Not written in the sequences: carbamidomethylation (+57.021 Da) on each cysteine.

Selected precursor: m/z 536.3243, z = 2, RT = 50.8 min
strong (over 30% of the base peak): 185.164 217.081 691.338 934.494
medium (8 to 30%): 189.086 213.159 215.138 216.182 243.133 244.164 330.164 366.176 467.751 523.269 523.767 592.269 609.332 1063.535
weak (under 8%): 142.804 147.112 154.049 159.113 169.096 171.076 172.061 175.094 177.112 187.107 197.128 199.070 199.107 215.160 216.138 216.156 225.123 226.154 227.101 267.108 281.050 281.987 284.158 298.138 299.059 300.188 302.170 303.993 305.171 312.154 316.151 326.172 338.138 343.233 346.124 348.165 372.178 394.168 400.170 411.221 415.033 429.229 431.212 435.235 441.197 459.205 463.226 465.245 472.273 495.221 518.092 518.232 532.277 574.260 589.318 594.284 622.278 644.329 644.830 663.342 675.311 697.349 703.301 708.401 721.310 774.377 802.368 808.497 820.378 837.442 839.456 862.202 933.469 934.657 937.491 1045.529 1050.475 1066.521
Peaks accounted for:
| m/z | ion |
|---|---|
| 147.112 | y1+ +K |
| 244.164 | y2+ +P |
| 343.233 | b3+ +LKT |
| 472.273 | b4+ +E |
| 226.154 | y2-H2O+ |
Call: LKTEKEVPK - 0.80; or LTKEKEVPK - 0.10
Observed mass: 1070.634 Da

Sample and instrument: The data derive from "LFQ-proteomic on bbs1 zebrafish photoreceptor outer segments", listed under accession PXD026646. Sample source (organism): Danio rerio. Sample conditions: material: photoreceptor outer segments (retina); genotype: bbs1 knockout; time: adult, 5 months; extract: sucrose gradient enriched outer segments. Protein cleavage by trypsin. The instrument in this experiment was Q Exactive HF; ions were fragmented by HCD.